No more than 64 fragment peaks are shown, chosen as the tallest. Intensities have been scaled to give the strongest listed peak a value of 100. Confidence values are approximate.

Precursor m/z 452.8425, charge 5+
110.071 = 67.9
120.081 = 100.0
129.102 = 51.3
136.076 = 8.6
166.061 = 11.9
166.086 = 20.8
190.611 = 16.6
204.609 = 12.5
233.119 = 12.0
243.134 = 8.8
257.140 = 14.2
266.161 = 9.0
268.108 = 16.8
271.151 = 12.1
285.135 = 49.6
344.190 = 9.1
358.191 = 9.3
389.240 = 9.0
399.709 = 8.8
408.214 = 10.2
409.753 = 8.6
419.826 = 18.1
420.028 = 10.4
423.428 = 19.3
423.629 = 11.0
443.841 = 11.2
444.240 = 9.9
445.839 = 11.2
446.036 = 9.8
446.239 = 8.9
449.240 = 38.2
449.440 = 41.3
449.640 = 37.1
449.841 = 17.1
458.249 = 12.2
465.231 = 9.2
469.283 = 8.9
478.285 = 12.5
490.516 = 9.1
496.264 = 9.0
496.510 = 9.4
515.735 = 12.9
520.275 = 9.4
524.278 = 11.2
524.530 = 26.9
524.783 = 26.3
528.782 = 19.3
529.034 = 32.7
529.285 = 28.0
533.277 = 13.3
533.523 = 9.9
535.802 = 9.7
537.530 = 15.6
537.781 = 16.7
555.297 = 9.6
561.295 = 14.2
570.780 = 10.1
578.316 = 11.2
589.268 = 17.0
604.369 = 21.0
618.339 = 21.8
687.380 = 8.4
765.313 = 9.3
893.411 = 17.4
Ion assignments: y3 +KEL (389.240); y5 +SK (604.369); y7^2 +TL (409.753); y8^2 +H (478.285); y18^5 (423.428); b2 +FH (285.135); b10^2 (589.268); y2-H2O (243.134); y8-H2O^2 (469.283); a2 (257.140); p-H2O^5 (449.240); p-NH3^5 (449.440); immonium H (110.071); immonium F (120.081); immonium Y (136.076); y18^5 isotope (423.629); p-NH3^5 isotope (449.640); p-NH3^5 2nd isotope (449.841)
Peptide call: FHKYSGREGDKHTLSKKEL (0.90)
Modified residues: none
Chemical formula: C100H158N30O30
Error: +0.0 ppm
Bond coverage: 7 of 18
Source protein: Protein S100-A6 (S100A6, P06703)
Position in protein: 16-34
Protein's organism: Homo sapiens
Precursor neutral mass: 2259.176 Da
Order taken from the database: K3-D10, T13-L14, S15-K16, K17-L19

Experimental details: Species in the dataset: Escherichia coli and Homo sapiens. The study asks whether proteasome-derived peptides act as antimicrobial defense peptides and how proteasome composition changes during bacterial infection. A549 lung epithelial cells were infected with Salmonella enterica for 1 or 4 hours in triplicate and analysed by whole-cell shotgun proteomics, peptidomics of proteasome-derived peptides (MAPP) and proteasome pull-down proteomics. The sample: strain: A549; material: cells. Protease digestion: not performed. The fragmentation method was HCD, and the measurements were made on Orbitrap Exploris 480.